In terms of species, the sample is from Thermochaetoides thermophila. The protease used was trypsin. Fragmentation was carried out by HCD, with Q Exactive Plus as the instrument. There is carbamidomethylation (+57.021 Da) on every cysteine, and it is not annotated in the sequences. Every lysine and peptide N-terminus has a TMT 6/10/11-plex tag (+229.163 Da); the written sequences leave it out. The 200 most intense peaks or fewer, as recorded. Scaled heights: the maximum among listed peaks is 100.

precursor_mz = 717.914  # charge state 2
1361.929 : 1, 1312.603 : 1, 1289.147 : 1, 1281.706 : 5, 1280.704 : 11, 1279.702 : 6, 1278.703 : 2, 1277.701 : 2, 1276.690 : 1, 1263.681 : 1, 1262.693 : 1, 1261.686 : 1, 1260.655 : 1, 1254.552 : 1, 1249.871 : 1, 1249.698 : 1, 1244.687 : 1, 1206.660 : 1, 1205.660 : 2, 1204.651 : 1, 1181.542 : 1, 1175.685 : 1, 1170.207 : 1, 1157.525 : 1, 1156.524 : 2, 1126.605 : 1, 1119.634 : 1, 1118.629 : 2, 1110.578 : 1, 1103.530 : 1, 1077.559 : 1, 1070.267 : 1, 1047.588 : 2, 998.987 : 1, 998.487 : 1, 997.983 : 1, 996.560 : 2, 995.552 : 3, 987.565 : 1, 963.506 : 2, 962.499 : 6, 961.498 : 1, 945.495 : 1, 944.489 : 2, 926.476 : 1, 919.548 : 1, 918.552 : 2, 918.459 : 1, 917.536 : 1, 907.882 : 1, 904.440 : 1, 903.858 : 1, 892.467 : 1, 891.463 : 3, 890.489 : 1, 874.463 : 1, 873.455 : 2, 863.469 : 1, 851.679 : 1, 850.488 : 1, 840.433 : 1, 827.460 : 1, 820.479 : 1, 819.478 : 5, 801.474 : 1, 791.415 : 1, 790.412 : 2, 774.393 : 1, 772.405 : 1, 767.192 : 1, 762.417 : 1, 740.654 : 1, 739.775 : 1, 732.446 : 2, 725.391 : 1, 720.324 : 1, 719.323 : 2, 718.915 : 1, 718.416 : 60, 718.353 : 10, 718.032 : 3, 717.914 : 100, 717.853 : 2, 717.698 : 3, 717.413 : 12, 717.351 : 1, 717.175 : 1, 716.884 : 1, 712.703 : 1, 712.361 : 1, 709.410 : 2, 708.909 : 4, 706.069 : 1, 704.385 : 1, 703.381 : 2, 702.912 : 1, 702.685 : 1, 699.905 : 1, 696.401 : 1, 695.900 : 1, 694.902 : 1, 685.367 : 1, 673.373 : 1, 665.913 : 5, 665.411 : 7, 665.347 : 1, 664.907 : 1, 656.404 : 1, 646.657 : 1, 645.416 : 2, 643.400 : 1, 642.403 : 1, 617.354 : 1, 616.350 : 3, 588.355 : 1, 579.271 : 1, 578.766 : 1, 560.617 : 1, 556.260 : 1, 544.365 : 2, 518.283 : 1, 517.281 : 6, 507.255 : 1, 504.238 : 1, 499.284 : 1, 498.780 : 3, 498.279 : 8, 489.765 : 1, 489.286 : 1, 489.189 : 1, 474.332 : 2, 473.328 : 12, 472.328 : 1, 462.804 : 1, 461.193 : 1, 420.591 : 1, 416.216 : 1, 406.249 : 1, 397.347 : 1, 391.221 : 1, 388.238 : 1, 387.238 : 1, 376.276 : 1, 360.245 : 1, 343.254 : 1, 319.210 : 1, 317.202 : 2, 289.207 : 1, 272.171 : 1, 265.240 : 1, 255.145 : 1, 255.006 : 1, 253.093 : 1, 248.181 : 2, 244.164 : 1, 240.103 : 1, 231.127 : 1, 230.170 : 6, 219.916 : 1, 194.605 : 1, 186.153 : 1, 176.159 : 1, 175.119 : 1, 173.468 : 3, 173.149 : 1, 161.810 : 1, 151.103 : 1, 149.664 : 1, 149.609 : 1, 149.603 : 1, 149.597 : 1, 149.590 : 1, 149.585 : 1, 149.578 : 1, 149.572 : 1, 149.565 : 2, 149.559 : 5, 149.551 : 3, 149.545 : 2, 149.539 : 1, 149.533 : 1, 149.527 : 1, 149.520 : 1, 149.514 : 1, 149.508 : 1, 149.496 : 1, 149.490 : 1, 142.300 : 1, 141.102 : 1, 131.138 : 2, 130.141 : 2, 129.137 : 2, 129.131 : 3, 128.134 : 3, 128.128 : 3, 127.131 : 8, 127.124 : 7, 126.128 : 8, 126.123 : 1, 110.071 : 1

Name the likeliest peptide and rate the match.
SAEVSSTAPK - 99%

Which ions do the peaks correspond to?
y1 376.276; y2 473.328; y3 544.365; y4 645.416; y5 732.446; y6 819.478; y7 918.552; y8 1047.588; y9 1118.629; b1 317.202; b2 388.238; b3 517.281; b4 616.350; b5 703.381; b6 790.412; b7 891.463; b8 962.499; y6-H2O 801.474; b5-H2O 685.367; b6-H2O 772.405; b7-H2O 873.455; b8-H2O 944.489; a1 289.207; a2 360.245; a3 489.286; a4 588.355; a6 762.417; a7 863.469; precursor-H2O^2+ 708.909; precursor^2+ 717.914; intact tag 230.170; reporter ion 126.123; reporter ion 126.128; reporter ion 127.124; reporter ion 127.131; reporter ion 128.128; reporter ion 128.134; reporter ion 129.131; reporter ion 129.137; reporter ion 130.141; reporter ion 131.138; y2 13C 474.332; b3 13C 518.283; b4 13C 617.354; b5 13C 704.385; precursor-H2O^2+ 13C 709.410; precursor^2+ 13C 718.416; precursor^2+ 13C2 718.915; b6 13C 791.415; y6 13C 820.479; b7-H2O 13C 874.463; b7 13C 892.467; y7 13C 919.548; b8-H2O 13C 945.495; b8 13C 963.506; y9 13C 1119.634

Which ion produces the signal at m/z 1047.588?
The ion at m/z 1047.588 is y8, corresponding to the last 8 residues (EVSSTAPK), charge 1+.

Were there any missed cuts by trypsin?
Zero.

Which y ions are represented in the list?
y1, y2, y3, y4, y5, y6, y7, y8 and y9.